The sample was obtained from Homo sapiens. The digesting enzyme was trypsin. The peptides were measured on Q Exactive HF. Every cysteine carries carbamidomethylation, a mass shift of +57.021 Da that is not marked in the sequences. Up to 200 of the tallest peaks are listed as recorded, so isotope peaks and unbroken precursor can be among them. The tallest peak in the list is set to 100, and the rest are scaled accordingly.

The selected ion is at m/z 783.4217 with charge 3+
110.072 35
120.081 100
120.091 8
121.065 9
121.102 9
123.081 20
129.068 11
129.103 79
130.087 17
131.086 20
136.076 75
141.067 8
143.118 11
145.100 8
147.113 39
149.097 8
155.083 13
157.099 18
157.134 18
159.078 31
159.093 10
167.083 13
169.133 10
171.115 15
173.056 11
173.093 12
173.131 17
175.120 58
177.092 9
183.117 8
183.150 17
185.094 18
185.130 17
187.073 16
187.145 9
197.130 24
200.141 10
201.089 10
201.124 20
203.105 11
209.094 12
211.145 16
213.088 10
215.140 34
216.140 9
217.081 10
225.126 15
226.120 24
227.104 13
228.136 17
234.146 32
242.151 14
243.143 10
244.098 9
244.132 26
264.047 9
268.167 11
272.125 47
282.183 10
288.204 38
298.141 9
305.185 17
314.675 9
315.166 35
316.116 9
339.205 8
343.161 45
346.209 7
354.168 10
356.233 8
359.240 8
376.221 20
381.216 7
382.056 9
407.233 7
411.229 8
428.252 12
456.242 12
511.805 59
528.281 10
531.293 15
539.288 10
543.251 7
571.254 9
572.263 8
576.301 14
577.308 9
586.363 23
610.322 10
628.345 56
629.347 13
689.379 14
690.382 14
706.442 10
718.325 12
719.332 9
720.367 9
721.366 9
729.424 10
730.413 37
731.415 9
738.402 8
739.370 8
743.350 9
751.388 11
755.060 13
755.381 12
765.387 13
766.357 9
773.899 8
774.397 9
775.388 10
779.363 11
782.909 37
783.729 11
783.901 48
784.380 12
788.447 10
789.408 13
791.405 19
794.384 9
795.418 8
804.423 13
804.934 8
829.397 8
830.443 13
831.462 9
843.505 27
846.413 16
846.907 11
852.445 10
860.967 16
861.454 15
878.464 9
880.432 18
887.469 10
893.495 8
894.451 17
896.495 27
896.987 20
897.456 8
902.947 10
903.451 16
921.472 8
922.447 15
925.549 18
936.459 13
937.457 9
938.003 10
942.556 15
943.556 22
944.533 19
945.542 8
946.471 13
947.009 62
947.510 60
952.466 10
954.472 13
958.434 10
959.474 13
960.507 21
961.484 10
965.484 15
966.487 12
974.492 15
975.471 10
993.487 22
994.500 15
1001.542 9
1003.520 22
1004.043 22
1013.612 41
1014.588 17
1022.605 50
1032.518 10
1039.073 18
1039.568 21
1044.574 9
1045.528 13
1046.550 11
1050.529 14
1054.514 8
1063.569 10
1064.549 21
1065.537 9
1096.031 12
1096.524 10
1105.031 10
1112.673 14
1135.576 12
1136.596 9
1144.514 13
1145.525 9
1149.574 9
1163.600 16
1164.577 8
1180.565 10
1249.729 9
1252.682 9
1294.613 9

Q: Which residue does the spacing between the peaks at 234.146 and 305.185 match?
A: The residue mass of alanine (A) is 71.037, which matches the gap of 71.039.

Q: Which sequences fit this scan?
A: N(deam)GVALTALDQDHVAVLGSPLAASK [highly likely]

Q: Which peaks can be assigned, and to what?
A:
  147.113 y1 +K
  234.146 y2 +S
  305.185 y3 +A
  376.221 y4 +A
  586.363 y6 +PL
  730.413 y8 +GS
  843.505 y9 +L
  942.556 y10 +V
  1013.612 y11 +A
  1112.673 y12 +V
  1249.729 y13 +H
  804.423 y16²⁺ +DQD
  860.967 y17²⁺ +L
  896.495 y18²⁺ +A
  947.009 y19²⁺ +T
  1039.073 y21²⁺ +AL
  173.056 b2 +N(deam)G
  272.125 b3 +V
  343.161 b4 +A
  456.242 b5 +L
  628.345 b7 +TA
  129.103 y1-H2O
  130.087 y1-NH3
  925.549 y10-NH3
  738.402 y15-NH3²⁺
  795.418 y16-H2O²⁺
  852.445 y17-NH3²⁺
  887.469 y18-H2O²⁺
  938.003 y19-H2O²⁺
  539.288 b6-H2O
  610.322 b7-H2O
  921.472 b19-H2O²⁺
  244.132 a3
  315.166 a4
  428.252 a5
  228.136 int GVA
  282.183 int PLA
  110.072 imm. H
  629.347 b7 isotope
  731.415 y8 isotope
  947.510 y19²⁺ isotope
  1039.568 y21²⁺ isotope

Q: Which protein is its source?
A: Nucleolar protein 11 (NOL11, Q9H8H0), residues 261 to 284.

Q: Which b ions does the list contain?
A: b2, b3, b4, b5 and b7.

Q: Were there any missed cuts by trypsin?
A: No.

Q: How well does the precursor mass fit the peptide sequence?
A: theoretical_mz=783.4201; error=+2.1 ppm.